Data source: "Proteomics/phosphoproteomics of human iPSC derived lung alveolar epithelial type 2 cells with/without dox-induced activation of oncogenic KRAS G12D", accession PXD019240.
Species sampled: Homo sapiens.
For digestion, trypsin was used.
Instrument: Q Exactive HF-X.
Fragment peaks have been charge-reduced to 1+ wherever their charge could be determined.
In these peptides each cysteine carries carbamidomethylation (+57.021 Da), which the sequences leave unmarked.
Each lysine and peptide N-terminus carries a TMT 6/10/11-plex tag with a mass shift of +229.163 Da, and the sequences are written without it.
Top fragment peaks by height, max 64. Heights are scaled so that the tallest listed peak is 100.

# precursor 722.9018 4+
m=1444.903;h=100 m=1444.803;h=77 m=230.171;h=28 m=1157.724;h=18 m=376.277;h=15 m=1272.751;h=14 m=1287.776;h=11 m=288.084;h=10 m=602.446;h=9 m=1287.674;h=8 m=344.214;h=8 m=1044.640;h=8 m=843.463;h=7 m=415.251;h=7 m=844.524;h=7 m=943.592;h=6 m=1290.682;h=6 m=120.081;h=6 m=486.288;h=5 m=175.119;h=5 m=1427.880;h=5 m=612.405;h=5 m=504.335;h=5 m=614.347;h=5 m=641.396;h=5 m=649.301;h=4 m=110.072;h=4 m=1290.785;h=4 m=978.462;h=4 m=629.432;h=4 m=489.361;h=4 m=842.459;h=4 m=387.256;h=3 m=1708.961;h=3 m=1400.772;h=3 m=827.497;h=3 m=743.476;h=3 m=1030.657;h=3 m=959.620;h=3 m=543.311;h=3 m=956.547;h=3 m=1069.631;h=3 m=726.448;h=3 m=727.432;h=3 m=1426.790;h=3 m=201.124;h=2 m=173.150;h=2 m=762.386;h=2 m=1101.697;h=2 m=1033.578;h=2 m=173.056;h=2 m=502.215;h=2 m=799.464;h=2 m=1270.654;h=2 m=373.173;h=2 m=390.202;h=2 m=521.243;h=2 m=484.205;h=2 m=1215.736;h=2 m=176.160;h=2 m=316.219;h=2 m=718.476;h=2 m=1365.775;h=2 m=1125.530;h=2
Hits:
1. CMQLTDFILKFPHSAHQK (very likely)
Molecular formula: C123[13C]12H213N30[15N]3O32S2
Theoretical neutral mass: 2887.5809 Da
Precursor error: -1.0 ppm
Intensity explained: 34%
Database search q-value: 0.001
Organism: Homo sapiens
Observed mass: 2887.578 Da
Residues whose order the peaks leave open: T5-D6, I8-K10, P12-H13, S14-A15
Peak identities: 110.07 [imm H] | 120.08 [imm F] | 230.17 [cleaved tag] | 376.28 [y1] | 390.20 [b1] | 504.34 [y2] | 521.24 [b2] | 641.40 [y3] | 649.30 [b3] | 762.39 [b4] | 799.46 [y5] | 978.46 [b6] | 1033.58 [y7] | 1125.53 [b7] | 1444.80 [p²⁺] | 1708.96 [b10]